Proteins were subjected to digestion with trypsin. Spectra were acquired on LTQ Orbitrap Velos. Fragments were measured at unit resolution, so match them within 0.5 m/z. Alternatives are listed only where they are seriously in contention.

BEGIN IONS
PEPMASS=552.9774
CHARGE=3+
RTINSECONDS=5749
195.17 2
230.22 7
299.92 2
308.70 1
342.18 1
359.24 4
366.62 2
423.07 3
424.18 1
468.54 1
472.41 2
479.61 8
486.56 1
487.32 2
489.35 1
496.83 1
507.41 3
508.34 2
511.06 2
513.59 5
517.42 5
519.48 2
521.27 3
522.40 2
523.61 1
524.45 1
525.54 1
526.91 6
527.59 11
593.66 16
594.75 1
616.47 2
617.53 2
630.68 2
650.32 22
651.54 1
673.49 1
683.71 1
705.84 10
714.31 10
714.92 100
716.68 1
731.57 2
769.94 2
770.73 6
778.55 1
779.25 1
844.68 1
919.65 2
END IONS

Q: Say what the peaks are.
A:
ion	m/z
b2	230.22
y7²⁺	423.07
b4	472.41
y8²⁺	479.61
y13³⁺	519.48
b9²⁺	521.27
y10²⁺	593.66
y11²⁺ or b11²⁺	650.32
y12-H2O²⁺ or y12-NH3²⁺	705.84
y12²⁺ or y6-NH3	714.31
y6	731.57

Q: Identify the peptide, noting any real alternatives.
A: TQELLDILDEKAIR (firm)

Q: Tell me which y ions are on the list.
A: y6, y7, y8, y10 and y13.

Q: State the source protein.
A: Alpha-2-macroglobulin like 1 (A2ML1, A0A8V0ZQ48), residues 728 to 741.